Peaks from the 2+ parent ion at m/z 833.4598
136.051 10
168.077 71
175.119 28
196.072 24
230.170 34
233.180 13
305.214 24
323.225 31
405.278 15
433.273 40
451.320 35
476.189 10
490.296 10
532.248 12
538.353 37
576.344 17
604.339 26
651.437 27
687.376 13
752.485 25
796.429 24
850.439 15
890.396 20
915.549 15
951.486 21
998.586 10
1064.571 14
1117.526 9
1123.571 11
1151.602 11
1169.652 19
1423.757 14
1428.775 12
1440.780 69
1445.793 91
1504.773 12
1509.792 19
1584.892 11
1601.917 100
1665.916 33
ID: [TMTpro]-QGNM[Oxidation]YTLSK[TMTpro], probability 0.99
PTMs: a TMTpro tag on the N-terminus, oxidation on M4 and a TMTpro tag on K9
Elemental formula: C60[13C]14H122N14[15N]4O22S
Calculated monoisotopic mass: 1664.9053 Da
Precursor error: -0.1 ppm
Bond coverage: 8 of 8
Protein match: Xin actin-binding repeat-containing protein 2 (XIRP2, A4UGR9)
Species: Homo sapiens
Peak assignments: [(451.320, "y1"), (538.353, "y2"), (651.437, "y3"), (752.485, "y4"), (915.549, "y5"), (433.273, "b1"), (490.296, "b2"), (604.339, "b3"), (998.586, "y6-CH4SO"), (1169.652, "y8-CH4SO"), (687.376, "b4-CH4SO"), (850.439, "b5-CH4SO"), (951.486, "b6-CH4SO"), (1064.571, "b7-CH4SO"), (1151.602, "b8-CH4SO"), (405.278, "a1"), (576.344, "a3"), (1665.916, "parent"), (305.214, "whole tag")]

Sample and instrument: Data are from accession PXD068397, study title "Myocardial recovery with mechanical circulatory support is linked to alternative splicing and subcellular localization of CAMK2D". The sample was prepared from Homo sapiens. Digestion enzyme: trypsin. MS instrument: Q Exactive HF-X. Charge deconvolution was applied to those fragments whose charge was readable.